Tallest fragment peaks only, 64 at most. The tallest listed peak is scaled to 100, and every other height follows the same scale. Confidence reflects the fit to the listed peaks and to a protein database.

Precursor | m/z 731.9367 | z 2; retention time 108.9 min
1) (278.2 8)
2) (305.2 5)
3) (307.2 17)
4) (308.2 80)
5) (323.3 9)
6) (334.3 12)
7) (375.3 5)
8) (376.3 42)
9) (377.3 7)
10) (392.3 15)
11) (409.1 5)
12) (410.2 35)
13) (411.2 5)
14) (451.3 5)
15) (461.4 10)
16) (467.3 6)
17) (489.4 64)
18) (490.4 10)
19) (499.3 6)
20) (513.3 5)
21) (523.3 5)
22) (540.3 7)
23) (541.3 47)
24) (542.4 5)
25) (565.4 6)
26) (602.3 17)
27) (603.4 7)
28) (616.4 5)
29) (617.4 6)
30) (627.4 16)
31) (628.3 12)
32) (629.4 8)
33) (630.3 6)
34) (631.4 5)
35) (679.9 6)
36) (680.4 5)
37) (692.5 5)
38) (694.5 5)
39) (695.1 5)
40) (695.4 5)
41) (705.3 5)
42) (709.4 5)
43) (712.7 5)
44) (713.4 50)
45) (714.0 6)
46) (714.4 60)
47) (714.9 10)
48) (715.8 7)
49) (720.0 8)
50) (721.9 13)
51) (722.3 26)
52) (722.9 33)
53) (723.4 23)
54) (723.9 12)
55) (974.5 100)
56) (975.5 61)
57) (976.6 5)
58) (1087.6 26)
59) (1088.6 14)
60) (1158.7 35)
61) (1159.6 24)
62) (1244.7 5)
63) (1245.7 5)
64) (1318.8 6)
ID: [iTRAQ8plex]-AIPQLQGYLR
Confidence: strong, 85%
Molecular formula: C60[13C]7H111N18[15N]O17 | Monoisotopic mass: 1461.8611 Da | Error: -1.5 ppm | Share of listed intensity explained: 46% | Bonds covered: 4 of 9 | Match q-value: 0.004 | Protein match: Large ribosomal subunit protein eL6 (RPL6, Q02878) | Residues: 263-272 | Organism: Homo sapiens | Neutral mass: 1461.859 Da
Peak identities: y6(2+) = 375.3; b1 = 376.3; b1 13C = 377.3; y3 = 451.3; a2 = 461.4; b2 = 489.4; b2 13C = 490.4; b4 = 714.4; precursor-H2O(2+) = 722.9; y8 = 974.5; y8 13C = 975.5; y9 = 1087.6; y9 13C = 1088.6; b8-NH3 = 1158.7; b8-NH3 13C = 1159.6

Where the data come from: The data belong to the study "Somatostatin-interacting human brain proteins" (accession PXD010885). In terms of species, the sample is from Homo sapiens. Sample details: material: brain frontal lobe extract; clinical group: non-dementia postmortem; extract: streptavidin affinity capture eluate with biotinylated somatostatin peptide baits; mixed baits: SST28, SST14, SST14Δ7–10 control. enzyme=trypsin. The measurements used Orbitrap Fusion ETD as the mass spectrometer and CID for fragmentation. The fragment scans are low resolution (about ±0.5 m/z).